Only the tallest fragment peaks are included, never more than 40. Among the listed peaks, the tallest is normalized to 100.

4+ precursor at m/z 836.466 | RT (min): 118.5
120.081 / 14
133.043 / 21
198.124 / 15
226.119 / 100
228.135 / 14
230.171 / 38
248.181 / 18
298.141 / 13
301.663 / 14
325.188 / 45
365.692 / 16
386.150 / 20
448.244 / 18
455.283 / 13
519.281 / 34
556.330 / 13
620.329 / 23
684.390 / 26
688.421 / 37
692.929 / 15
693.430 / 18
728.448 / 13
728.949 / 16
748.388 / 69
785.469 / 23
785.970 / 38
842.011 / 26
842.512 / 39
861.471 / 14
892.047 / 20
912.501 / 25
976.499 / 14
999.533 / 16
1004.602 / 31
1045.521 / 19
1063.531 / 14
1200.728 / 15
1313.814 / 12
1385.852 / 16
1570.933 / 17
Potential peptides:
1. [TMT6plex]-M[Oxidation]AATQIDSLC[Carbamidomethyl]PQVINAALTLAARPQSK[TMT6plex] - 99%
Modified residues: a TMT 6/10/11-plex tag on the N-terminus, oxidation on M1, carbamidomethylation on C10 and a TMT 6/10/11-plex tag on K27; Elemental formula: C138[13C]8H250N38[15N]2O44S2; Matched intensity: 70%; Bond coverage: 14 of 26; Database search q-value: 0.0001; Observed mass: 3341.835 Da; Order not shown by the fragments: M1-A2, L9-V13, T19-R23, P24-K27
Peak assignments: 688.421 = y4, 1200.728 = y9, 1313.814 = y10, 692.929 = y11++, 728.448 = y12++, 785.469 = y13++, 842.011 = y14++, 448.244 = b2, 519.281 = b3, 620.329 = b4, 748.388 = b5, 861.471 = b6, 976.499 = b7, 1063.531 = b8, 455.283 = b3-CH4SO, 556.330 = b4-CH4SO, 684.390 = b5-CH4SO, 912.501 = b7-CH4SO, 999.533 = b8-CH4SO, 1045.521 = b8-H2O, 325.188 = internal PQV, 386.150 = internal C[Carbamidomethyl]PQ, 133.043 = imm C(cam), 230.171 = tag ion, 693.430 = y11++ iso1, 728.949 = y12++ iso1, 785.970 = y13++ iso1, 842.512 = y14++ iso1

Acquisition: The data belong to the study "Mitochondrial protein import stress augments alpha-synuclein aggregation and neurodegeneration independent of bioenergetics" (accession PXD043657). Biological source: Mus musculus. Recorded for this sample: material: spinal cord, Triton X-100 insoluble fraction; extract: 0.5% Triton X-100 insoluble fraction. Enzyme: trypsin. For these measurements the instrument was Orbitrap Fusion Lumos.